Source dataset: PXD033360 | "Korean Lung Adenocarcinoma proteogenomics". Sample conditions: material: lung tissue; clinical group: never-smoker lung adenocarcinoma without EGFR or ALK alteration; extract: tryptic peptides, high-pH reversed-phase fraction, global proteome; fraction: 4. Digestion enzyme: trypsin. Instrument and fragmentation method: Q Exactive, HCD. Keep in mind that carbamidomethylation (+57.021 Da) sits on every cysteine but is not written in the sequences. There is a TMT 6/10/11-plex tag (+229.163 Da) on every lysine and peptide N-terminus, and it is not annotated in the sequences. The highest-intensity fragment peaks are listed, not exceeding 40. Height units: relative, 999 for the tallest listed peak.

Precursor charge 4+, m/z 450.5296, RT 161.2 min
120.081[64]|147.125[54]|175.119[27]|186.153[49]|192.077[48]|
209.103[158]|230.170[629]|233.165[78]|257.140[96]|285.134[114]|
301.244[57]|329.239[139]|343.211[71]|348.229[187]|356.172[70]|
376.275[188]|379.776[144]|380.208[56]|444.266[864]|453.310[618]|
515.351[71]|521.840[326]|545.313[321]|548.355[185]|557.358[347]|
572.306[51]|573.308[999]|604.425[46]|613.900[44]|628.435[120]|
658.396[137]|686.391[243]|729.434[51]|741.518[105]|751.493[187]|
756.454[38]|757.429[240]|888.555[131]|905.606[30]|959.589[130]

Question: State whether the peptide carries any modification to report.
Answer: None.

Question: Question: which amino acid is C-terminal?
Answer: K, that is, lysine.

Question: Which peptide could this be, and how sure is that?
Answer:
1. VDELAHFLLRK (0.99)

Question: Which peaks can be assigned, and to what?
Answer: 376.275 = y1; 379.776 = y4 2+; 905.606 = y5; 453.310 = y5 2+; 521.840 = y6 2+; 348.229 = y6 3+; 557.358 = y7 2+; 613.900 = y8 2+; 329.239 = b1; 444.266 = b2; 573.308 = b3; 686.391 = b4; 757.429 = b5; 515.351 = y2-NH3; 628.435 = y3-NH3; 741.518 = y4-NH3; 301.244 = a1; 545.313 = a3; 658.396 = a4; 729.434 = a5; 209.103 = int AH; 257.140 = int HF-CO; 285.134 = int HF; 356.172 = int AHF; 120.081 = immonium F; 230.170 = whole tag

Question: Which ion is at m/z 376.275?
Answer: The peak at m/z 376.275 is assigned to y1, which represents the last residue (K), charge 1+.

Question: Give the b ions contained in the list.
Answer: b1, b2, b3, b4 and b5.

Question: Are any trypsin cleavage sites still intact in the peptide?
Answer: 1 (after R10).